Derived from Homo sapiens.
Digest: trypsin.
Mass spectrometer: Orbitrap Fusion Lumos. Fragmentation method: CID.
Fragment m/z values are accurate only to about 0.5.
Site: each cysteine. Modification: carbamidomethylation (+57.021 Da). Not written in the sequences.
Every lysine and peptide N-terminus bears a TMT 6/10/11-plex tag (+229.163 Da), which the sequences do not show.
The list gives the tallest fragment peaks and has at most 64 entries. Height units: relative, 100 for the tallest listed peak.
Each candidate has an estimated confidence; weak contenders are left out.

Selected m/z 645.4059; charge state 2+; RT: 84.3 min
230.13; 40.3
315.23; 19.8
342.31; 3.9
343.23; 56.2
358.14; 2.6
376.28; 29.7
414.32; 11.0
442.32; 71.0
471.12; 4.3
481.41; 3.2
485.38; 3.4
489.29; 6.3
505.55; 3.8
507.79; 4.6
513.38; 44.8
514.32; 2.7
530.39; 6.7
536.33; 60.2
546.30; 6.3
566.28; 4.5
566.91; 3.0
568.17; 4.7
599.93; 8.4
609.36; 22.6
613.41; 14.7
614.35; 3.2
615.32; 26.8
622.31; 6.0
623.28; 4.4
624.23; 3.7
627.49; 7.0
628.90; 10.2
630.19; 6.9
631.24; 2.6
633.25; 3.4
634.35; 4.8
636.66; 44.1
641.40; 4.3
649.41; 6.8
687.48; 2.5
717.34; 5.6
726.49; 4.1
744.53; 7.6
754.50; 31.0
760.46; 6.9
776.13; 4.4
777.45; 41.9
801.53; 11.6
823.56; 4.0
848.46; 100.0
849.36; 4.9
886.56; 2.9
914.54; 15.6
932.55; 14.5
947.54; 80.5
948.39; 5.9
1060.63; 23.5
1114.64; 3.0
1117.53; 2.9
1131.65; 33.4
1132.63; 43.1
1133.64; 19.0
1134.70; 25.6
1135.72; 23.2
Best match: LVAQICK
Chance of being right: 35%
Not ruled out: IVAQLCK, probability 30%; LVAQLCK, probability 30%
Ions assigned for the leading candidate: y1 at 376.28 | y2 at 536.33 | y3 at 649.41 | y4 at 777.45 | y5 at 848.46 | y6 at 947.54 | b1 at 343.23 | b2 at 442.32 | b3 at 513.38 | b4 at 641.40 | b5 at 754.50 | b6 at 914.54 | y4-NH3 at 760.46 | a1 at 315.23 | a2 at 414.32 | a3 at 485.38 | a4 at 613.41 | a5 at 726.49 | a6 at 886.56 | precursor-H2O^2+ at 636.66 | b3 isotope at 514.32 | y5 isotope at 849.36 | y6 isotope at 948.39